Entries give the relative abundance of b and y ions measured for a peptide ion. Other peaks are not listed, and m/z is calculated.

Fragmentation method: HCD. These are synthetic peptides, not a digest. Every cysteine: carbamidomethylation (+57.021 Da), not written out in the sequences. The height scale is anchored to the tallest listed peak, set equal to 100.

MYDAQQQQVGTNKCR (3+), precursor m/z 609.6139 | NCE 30
pic 175.119 / 3 y1
pic 295.111 / 11 b2
pic 335.150 / 5 y2
pic 368.182 / 1 y6^2
pic 410.138 / 12 b3
pic 417.716 / 2 y7^2
pic 463.245 / 3 y3
pic 481.175 / 3 b4
pic 545.775 / 5 y9^2
pic 577.287 / 4 y4
pic 609.804 / 31 y10^2
pic 673.833 / 13 y11^2
pic 678.335 / 4 y5
pic 709.352 / 34 y12^2
pic 735.357 / 30 y6
pic 766.865 / 100 y13^2
pic 834.425 / 13 y7
pic 848.397 / 46 y14^2
pic 962.484 / 10 y8
pic 1090.542 / 9 y9
pic 1218.601 / 4 y10

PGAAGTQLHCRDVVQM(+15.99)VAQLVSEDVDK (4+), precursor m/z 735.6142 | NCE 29
pic 147.113 / 17 y1
pic 155.081 / 8 b2
pic 226.119 / 8 b3
pic 262.140 / 5 y2
pic 361.208 / 5 y3
pic 455.223 / 6 b13^3
pic 455.225 / 6 b6
pic 476.235 / 7 y4
pic 530.932 / 36 b15^3
pic 579.943 / 100 b16^3
pic 583.283 / 5 b7
pic 605.278 / 10 y5
pic 612.966 / 34 b17^3
pic 632.796 / 6 b12^2
pic 636.645 / 23 b18^3
pic 679.332 / 21 b19^3
pic 682.330 / 12 b13^2
pic 692.310 / 39 y6
pic 696.367 / 9 b8
pic 717.026 / 9 b20^3
pic 731.865 / 24 b14^2
pic 791.378 / 48 y7
pic 795.894 / 26 b15^2
pic 833.426 / 5 b9
pic 860.416 / 8 b24^3
pic 869.412 / 38 b16^2
pic 893.439 / 13 b25^3
pic 904.462 / 38 y8
pic 905.446 / 25 y24^3
pic 918.946 / 13 b17^2
pic 954.464 / 21 b18^2
pic 1018.494 / 19 b19^2
pic 1032.521 / 26 y9
pic 1103.558 / 18 y10

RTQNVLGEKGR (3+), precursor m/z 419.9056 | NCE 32
pic 175.119 / 18 y1
pic 232.140 / 5 y2
pic 250.632 / 6 b4^2
pic 258.156 / 7 b2
pic 273.653 / 5 y5^2
pic 330.195 / 6 y6^2
pic 360.235 / 22 y3
pic 386.215 / 30 b3
pic 489.278 / 7 y4
pic 500.258 / 98 b4
pic 546.299 / 100 y5
pic 599.326 / 36 b5
pic 659.383 / 50 y6

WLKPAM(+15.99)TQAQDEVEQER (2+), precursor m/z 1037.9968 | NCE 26
pic 175.119 / 6 y1
pic 300.171 / 32 b2
pic 428.266 / 14 b3
pic 432.220 / 5 y3
pic 561.263 / 7 y4
pic 743.391 / 5 b6
pic 789.374 / 11 y6
pic 824.368 / 42 y14^2
pic 888.415 / 85 y15^2
pic 904.401 / 7 y7
pic 944.957 / 8 y16^2
pic 1032.459 / 6 y8
pic 1103.496 / 9 y9
pic 1231.555 / 5 y10
pic 1286.620 / 9 b11
pic 1332.603 / 9 y11
pic 1647.728 / 100 y14
pic 1900.875 / 6 b16

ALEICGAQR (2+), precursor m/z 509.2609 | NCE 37
pic 175.119 / 24 y1
pic 185.128 / 66 b2
pic 296.137 / 7 y5^2
pic 303.178 / 7 y2
pic 314.171 / 23 b3
pic 352.679 / 2 y6^2
pic 374.215 / 12 y3
pic 431.236 / 45 y4
pic 591.267 / 100 y5
pic 704.351 / 69 y6
pic 833.393 / 71 y7
pic 946.477 / 2 y8

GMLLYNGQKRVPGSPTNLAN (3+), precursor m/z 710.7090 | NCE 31
pic 133.061 / 70 y1
pic 189.069 / 12 b2
pic 204.098 / 20 y2
pic 302.153 / 35 b3
pic 415.237 / 9 b4
pic 578.301 / 4 b5
pic 629.325 / 3 y6
pic 630.848 / 2 b11^2
pic 692.344 / 3 b6
pic 751.401 / 11 b14^2
pic 799.927 / 2 b15^2
pic 850.451 / 17 b16^2
pic 907.473 / 100 b17^2
pic 914.987 / 4 y17^2
pic 964.015 / 20 b18^2
pic 971.529 / 3 y18^2
pic 999.533 / 14 b19^2
pic 1260.688 / 5 b11
pic 1501.794 / 2 b14

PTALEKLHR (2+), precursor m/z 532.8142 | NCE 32
pic 175.119 / 45 y1
pic 199.108 / 43 b2
pic 270.145 / 39 b3
pic 277.182 / 3 y4^2
pic 312.178 / 24 y2
pic 341.703 / 4 y5^2
pic 383.229 / 13 b4
pic 398.245 / 15 y6^2
pic 425.262 / 31 y3
pic 433.764 / 53 y7^2
pic 484.288 / 76 y8^2
pic 512.271 / 13 b5
pic 553.357 / 48 y4
pic 640.366 / 6 b6
pic 682.399 / 78 y5
pic 753.451 / 6 b7
pic 795.484 / 56 y6
pic 866.521 / 100 y7
pic 890.509 / 8 b8
pic 967.568 / 67 y8